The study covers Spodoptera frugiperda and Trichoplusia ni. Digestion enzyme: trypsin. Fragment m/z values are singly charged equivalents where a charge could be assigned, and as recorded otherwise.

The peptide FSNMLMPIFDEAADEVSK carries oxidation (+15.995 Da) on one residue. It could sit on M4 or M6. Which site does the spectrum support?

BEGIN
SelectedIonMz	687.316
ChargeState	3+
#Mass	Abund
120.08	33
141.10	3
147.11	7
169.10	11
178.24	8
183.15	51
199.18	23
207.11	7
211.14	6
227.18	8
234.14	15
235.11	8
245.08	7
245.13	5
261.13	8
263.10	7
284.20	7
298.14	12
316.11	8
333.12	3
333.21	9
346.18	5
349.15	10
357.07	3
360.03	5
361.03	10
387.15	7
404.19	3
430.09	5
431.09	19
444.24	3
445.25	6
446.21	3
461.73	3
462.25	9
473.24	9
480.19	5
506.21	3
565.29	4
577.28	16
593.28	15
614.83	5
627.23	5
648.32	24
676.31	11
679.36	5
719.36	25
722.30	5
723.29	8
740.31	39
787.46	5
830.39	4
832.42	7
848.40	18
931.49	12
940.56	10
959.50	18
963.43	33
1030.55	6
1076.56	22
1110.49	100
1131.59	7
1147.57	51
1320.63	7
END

It is on M6, making the peptide FSNMLM(ox)PIFDEAADEVSK. Putting the modification on M6 matches b4 at 480.19 and b5 at 593.28; putting it on M4 does not.

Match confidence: 0.99
Peak assignments:
147.11 → y1
234.14 → y2
333.21 → y3
462.25 → y4
577.28 → y5
648.32 → y6
719.36 → y7
848.40 → y8
963.43 → y9
1110.49 → y10
1320.63 → y12
235.11 → b2
349.15 → b3
480.19 → b4
593.28 → b5
740.31 → b6
830.39 → y8-H2O
676.31 → b6-CH4SO
722.30 → b6-H2O
723.29 → b6-NH3
207.11 → a2
183.15 → internal-PI-CO
211.14 → internal-PI
245.08 → internal-DE
261.13 → internal-LM(ox)
263.10 → internal-FD
316.11 → internal-DEA
333.12 → internal-SNM
387.15 → internal-DEAA
446.21 → internal-SNML
473.24 → internal-PIFD
120.08 → Imm-F